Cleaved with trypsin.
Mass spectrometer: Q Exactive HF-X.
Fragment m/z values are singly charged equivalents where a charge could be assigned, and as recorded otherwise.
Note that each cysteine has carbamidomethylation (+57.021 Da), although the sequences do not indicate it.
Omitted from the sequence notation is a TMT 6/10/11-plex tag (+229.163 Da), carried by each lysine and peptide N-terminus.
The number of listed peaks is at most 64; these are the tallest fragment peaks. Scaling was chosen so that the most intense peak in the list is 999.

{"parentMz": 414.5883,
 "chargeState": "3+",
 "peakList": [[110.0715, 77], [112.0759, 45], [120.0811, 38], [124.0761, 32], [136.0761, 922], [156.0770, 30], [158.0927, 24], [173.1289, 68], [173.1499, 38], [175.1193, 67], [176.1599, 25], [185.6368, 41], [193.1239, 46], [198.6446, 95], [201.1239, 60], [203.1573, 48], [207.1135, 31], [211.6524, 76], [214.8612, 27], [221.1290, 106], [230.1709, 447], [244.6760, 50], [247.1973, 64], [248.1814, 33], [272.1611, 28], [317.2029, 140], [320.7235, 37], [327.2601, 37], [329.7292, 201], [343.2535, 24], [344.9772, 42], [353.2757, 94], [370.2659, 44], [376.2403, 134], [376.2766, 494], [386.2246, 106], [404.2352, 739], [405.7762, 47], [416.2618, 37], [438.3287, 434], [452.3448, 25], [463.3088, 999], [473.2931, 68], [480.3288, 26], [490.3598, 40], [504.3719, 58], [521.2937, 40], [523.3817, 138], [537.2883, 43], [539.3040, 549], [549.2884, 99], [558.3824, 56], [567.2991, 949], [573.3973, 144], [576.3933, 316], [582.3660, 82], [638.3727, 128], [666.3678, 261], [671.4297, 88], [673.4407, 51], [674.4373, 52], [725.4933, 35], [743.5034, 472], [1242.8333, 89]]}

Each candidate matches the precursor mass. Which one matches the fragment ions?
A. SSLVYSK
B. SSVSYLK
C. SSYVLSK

C fits best.

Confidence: 98%
Assignments: 376.2766 is y1, 463.3088 is y2, 576.3933 is y3, 317.2029 is b1, 404.2352 is b2, 567.2991 is b3, 666.3678 is b4, 558.3824 is y3-H2O, 386.2246 is b2-H2O, 549.2884 is b3-H2O, 376.2403 is a2, 539.3040 is a3, 638.3727 is a4, 173.1289 is internal LS-CO, 201.1239 is internal LS, 136.0761 is imm Y, 230.1709 is intact tag